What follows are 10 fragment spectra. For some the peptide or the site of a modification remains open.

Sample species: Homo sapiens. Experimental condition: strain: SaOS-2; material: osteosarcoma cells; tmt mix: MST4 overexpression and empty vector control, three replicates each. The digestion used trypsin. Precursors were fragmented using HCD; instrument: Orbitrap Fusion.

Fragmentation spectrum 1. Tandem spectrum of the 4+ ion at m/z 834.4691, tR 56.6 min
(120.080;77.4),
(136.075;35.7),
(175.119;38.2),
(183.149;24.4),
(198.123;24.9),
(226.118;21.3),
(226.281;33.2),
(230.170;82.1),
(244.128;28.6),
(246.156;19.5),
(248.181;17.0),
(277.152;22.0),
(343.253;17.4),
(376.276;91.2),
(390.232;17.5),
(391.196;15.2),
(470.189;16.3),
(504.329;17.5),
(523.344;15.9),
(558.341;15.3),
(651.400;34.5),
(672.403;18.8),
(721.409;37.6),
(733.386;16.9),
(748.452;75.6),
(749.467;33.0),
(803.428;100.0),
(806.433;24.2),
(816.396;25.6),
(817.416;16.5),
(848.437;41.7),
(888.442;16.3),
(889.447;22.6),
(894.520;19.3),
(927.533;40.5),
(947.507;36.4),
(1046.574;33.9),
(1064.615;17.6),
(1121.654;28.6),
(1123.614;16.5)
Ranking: not identified

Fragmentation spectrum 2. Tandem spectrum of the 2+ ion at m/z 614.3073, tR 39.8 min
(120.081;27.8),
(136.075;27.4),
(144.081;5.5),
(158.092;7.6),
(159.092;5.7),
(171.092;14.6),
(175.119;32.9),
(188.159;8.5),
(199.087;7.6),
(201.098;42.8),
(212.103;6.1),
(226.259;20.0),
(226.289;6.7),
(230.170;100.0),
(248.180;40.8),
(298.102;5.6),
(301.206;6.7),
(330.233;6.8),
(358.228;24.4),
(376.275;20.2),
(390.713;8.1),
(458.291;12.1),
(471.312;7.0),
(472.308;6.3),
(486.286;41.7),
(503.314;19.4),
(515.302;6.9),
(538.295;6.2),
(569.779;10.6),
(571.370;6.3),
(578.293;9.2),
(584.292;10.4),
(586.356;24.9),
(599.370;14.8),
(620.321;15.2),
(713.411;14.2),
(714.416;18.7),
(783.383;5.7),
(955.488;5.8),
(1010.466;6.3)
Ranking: none found

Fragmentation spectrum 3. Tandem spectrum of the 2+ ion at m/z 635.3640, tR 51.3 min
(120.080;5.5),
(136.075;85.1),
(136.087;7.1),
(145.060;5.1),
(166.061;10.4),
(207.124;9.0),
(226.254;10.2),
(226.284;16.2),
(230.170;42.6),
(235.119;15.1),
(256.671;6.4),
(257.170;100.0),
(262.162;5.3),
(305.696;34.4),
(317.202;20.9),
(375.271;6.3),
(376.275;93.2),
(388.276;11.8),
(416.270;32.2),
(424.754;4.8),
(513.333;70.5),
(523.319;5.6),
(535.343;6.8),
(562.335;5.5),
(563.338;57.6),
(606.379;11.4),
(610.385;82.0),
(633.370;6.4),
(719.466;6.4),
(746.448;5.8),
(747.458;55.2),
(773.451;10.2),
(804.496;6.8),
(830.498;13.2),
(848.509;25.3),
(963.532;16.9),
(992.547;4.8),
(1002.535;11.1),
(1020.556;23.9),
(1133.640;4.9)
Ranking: no reliable match

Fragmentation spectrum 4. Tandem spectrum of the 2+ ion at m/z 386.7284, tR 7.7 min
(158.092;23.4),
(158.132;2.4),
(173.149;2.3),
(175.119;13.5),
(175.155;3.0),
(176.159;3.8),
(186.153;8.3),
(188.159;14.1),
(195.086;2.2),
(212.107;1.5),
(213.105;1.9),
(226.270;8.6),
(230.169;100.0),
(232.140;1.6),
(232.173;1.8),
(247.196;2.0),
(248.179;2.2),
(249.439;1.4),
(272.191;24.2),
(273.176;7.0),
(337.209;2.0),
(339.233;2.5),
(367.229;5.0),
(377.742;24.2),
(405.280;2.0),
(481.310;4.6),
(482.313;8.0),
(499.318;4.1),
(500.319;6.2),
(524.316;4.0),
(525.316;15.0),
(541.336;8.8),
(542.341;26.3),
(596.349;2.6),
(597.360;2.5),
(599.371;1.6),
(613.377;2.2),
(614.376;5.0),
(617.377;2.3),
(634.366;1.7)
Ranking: no confident match

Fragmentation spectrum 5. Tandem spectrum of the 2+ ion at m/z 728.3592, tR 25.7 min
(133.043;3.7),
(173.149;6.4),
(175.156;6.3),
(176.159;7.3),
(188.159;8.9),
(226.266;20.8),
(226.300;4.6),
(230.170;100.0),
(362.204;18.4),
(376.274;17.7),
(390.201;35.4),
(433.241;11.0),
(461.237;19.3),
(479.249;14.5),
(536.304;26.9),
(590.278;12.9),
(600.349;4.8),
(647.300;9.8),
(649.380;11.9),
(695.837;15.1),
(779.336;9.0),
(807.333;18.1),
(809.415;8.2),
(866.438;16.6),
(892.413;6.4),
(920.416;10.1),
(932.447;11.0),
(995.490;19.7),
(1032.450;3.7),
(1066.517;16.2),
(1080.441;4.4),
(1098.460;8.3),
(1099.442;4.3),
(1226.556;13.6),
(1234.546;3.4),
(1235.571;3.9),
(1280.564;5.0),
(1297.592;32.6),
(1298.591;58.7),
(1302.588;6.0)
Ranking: no reliable match

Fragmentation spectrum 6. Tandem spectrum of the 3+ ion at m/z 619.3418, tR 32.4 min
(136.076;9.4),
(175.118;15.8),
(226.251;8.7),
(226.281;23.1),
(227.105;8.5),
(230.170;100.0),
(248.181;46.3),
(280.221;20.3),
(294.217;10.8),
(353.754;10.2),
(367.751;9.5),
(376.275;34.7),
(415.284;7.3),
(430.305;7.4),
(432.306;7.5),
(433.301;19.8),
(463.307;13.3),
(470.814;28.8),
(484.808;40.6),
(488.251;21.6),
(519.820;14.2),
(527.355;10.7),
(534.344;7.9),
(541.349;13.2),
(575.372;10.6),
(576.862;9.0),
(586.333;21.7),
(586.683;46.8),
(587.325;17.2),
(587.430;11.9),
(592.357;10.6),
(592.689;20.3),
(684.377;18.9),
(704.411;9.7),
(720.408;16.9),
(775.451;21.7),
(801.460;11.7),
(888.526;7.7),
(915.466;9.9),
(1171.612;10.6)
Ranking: no confident match

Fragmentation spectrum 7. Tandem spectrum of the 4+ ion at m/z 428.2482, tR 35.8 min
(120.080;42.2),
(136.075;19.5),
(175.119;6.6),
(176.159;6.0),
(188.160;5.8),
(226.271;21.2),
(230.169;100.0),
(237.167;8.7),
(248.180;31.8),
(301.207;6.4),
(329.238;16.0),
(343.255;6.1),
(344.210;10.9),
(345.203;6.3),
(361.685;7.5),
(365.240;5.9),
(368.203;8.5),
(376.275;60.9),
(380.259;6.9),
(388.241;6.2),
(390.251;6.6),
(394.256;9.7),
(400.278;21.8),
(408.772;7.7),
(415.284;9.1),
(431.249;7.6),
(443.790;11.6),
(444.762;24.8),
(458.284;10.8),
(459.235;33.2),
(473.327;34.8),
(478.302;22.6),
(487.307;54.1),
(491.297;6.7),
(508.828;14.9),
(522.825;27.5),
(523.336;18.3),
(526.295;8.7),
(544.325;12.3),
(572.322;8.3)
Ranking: no reliable match

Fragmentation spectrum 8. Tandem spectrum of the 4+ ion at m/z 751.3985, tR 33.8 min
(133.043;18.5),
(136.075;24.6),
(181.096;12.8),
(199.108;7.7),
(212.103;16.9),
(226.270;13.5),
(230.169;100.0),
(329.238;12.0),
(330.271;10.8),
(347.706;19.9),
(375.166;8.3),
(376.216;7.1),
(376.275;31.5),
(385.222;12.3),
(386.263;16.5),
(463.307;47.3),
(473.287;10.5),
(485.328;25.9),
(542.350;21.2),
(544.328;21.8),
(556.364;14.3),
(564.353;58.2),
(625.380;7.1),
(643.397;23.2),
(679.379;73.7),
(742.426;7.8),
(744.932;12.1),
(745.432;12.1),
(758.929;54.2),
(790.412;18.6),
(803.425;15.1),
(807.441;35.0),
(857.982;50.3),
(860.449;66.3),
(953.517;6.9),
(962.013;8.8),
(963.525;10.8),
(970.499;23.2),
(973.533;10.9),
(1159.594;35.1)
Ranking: no confident match

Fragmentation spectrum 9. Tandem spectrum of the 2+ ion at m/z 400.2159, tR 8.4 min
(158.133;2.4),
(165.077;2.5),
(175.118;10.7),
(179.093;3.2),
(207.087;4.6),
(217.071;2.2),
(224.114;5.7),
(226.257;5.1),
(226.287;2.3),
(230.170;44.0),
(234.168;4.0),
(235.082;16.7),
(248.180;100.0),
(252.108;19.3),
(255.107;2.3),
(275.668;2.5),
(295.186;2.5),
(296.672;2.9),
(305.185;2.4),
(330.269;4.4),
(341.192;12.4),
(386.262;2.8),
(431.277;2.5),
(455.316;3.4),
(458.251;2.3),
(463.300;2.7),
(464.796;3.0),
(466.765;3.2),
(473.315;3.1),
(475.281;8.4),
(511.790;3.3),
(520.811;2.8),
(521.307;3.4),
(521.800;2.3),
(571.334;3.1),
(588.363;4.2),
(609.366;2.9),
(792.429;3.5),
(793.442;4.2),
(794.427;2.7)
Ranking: no confident match

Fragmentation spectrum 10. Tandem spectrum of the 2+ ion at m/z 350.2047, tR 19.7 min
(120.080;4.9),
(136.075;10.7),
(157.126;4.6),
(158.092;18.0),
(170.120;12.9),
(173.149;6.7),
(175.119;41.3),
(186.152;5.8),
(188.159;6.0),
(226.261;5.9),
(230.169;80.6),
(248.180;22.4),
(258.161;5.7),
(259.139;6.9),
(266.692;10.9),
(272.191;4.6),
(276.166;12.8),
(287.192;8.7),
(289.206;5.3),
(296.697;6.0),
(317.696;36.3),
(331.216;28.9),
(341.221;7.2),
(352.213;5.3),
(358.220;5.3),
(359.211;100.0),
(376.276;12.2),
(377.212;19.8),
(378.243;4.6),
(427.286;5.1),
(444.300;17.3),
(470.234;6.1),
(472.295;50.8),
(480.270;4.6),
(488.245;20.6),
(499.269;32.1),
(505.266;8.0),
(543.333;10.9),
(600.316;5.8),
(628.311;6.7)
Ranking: not identified